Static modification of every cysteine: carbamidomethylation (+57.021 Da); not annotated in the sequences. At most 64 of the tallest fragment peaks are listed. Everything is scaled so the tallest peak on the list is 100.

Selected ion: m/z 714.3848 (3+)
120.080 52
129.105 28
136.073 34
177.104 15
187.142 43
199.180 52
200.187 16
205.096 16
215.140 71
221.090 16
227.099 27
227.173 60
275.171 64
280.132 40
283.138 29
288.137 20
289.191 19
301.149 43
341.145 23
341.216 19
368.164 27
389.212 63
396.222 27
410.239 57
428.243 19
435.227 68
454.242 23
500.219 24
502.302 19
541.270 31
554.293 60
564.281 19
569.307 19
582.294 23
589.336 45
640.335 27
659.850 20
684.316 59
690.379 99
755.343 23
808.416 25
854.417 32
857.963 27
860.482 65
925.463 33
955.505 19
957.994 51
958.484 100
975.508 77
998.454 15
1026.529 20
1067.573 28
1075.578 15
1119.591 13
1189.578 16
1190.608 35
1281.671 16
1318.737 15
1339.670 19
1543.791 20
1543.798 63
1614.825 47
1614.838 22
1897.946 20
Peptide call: IINSVAPEKDVDGLTSINAGK (confidence 99%)
Calculated monoisotopic mass: 2140.1376 Da
Bonds covered: 13 of 20
Residues the ladder does not order: P7-D10, G13-L14, A19-K21
Matched peaks: LT-CO internal 187.142, a2 199.180, LT internal 215.140, b2 227.173, y3 275.171, NSV-H2O internal 283.138, NSV internal 301.149, b3 341.216, y4 389.212, b4-H2O 410.239, b4 428.243, y5 502.302, y6 589.336, PEKDVD internal 684.316, y7 690.379, y9 860.482, y19++ 957.994, y10-NH3 958.484, y10 975.508, b10 1067.573, b12 1281.671, y15 1543.798, y16 1614.838, y19-NH3 1897.946

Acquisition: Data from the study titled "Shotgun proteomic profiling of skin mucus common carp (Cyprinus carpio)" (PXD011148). The specimen is from Cyprinus carpio. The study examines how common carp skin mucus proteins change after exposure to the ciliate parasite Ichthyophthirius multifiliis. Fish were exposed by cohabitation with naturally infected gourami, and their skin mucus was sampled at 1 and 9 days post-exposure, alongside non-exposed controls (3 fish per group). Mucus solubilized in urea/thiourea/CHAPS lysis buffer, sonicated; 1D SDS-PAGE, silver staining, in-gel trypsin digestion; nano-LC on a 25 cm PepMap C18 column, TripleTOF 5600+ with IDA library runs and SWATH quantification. Sample details: material: skin mucus; treatment: Ichthyophthirius multifiliis exposure by cohabitation; time: 9 days post-exposure; group: exposed 9 days. Proteolysis was carried out with trypsin. What were the spectra measured on? TripleTOF 5600.